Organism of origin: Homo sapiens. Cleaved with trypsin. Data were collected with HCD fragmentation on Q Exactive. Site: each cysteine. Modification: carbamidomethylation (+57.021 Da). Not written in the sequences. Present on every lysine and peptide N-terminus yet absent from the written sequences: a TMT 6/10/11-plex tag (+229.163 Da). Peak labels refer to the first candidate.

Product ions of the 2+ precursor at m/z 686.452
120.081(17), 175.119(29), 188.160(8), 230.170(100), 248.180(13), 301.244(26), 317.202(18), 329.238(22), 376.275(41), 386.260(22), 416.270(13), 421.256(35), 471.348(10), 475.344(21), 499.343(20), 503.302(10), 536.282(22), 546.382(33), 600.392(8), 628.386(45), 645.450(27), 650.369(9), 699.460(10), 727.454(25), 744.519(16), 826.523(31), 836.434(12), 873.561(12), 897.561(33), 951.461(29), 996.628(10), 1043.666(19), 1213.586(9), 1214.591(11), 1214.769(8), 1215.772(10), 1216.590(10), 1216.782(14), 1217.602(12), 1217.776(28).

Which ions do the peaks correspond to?
  230.170 cleaved tag
  301.244 a1+
  329.238 b1+
  376.275 y1+
  386.260 b2+
  471.348 a3+
  475.344 y2+
  499.343 b3+
  546.382 y3+
  600.392 a4+
  628.386 b4+
  645.450 y4+
  699.460 a5+
  727.454 b5+
  744.519 y5+
  826.523 b6+
  873.561 y6+
  897.561 b7+
  996.628 b8+
  1043.666 y8+

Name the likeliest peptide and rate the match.
VGLQ(+0.98)VVAVK - very strong

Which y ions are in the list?
y1, y2, y3, y4, y5, y6 and y8.